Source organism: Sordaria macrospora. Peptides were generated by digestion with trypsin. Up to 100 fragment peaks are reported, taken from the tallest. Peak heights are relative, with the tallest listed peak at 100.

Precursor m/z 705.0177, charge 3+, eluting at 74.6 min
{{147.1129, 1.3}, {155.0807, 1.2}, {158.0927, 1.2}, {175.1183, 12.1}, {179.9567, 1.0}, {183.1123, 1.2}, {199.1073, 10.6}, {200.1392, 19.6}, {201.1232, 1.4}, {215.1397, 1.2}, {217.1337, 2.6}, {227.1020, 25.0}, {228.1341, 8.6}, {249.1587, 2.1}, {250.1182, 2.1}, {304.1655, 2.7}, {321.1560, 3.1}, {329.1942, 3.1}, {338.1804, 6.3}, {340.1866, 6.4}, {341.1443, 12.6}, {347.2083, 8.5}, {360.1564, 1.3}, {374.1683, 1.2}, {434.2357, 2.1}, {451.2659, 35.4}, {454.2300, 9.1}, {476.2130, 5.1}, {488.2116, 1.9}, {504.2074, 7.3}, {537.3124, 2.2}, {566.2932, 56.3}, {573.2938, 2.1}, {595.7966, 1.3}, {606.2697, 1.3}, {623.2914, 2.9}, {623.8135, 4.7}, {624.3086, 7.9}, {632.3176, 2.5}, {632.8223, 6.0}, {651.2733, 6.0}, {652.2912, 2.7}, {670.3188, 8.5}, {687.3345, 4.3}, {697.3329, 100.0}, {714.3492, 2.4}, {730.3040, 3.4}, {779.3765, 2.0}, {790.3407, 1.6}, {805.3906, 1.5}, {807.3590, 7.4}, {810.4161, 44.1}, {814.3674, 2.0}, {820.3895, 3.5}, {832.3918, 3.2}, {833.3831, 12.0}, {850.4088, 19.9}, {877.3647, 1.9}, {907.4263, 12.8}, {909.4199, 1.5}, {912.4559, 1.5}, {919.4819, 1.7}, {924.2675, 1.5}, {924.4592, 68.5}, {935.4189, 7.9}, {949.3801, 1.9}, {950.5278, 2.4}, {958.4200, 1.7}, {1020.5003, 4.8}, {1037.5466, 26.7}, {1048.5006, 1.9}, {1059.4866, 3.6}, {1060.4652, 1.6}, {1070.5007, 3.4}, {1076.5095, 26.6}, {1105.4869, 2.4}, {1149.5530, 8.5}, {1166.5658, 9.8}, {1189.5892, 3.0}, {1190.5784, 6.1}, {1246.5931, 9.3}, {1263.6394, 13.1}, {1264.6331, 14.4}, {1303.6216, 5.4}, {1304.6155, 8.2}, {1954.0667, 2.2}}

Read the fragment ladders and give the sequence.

The precursor has m/z 705.0177 and charge 3+, which gives a neutral mass of 2112.031 Da.

y series, C-terminal end first, starting from the mass of water plus a proton (19.018):
y1 175.1183: +156.1005 = R
y2 338.1804: +163.0621 = Y
y3 451.2659: +113.0855 = L/I
y4 566.2932: +115.0273 = D
y5 697.3329: +131.0397 = M
y6 810.4161: +113.0832 = L/I
y7 924.4592: +114.0431 = N
y8 1037.5466: +113.0874 = L/I
y10 1263.6394: +226.0928 = a gap (could be E + P, in either order)
MH+ - last y ion: 849.40 = an open gap

Beginning at a proton (1.007), read the b ions from the N-terminus:
b2 200.1392: +199.1319 = a gap (could be A + K, in either order)
b3 347.2083: +147.0691 = F
b5 573.2938: +226.0855 = a gap (could be E + P, in either order)
b6 687.3345: +114.0407 = N
b7 850.4088: +163.0743 = Y
b9 1076.5095: +226.1007 = a gap (could be E + P, in either order)
b10 1189.5892: +113.0797 = L/I
b11 1303.6216: +114.0324 = N

Sequence with mass gaps: [199.1319]F[226.0855]NY[226.1007]LNLMDLYR. L stands for leucine or isoleucine, which have the same mass.

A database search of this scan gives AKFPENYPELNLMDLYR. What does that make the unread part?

199.1319 = AK (calculated 199.132)
226.0855 = PE (calculated 226.095)
226.1007 = PE (calculated 226.095)
Whole peptide: calculated 2112.035 Da, measured 2112.031.

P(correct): 0.99
Marked peaks: y1-NH3 = 158.0927; y1 = 175.1183; b2-NH3 = 183.1123; int(PE-CO) = 199.1073; b2 = 200.1392; int(PE) = 227.1020; int(LN) = 228.1341; y2-NH3 = 321.1560; b3-H2O = 329.1942; y2 = 338.1804; int(PEL) = 340.1866; int(PEN) = 341.1443; b3 = 347.2083; int(LMD) = 360.1564; int(FPE) = 374.1683; y3-NH3 = 434.2357; y3 = 451.2659; int(PELN) = 454.2300; int(FPEN) = 488.2116; int(PENY) = 504.2074; y4 = 566.2932; b5 = 573.2938; y10-NH3(2+) = 623.8135; y10(2+) = 632.3176; b6-NH3 = 670.3188; b6 = 687.3345; y5 = 697.3329; int(PENYPE) = 730.3040; y6 = 810.4161; b7-H2O = 832.3918; b7-NH3 = 833.3831; b7 = 850.4088; y7-NH3 = 907.4263; y7 = 924.4592; y8-NH3 = 1020.5003; y8 = 1037.5466; b9-NH3 = 1059.4866; b9 = 1076.5095; y9-NH3 = 1149.5530; y9 = 1166.5658; b10 = 1189.5892; y10-NH3 = 1246.5931; y10 = 1263.6394; y10 isotope = 1264.6331; b11 = 1303.6216; b11 isotope = 1304.6155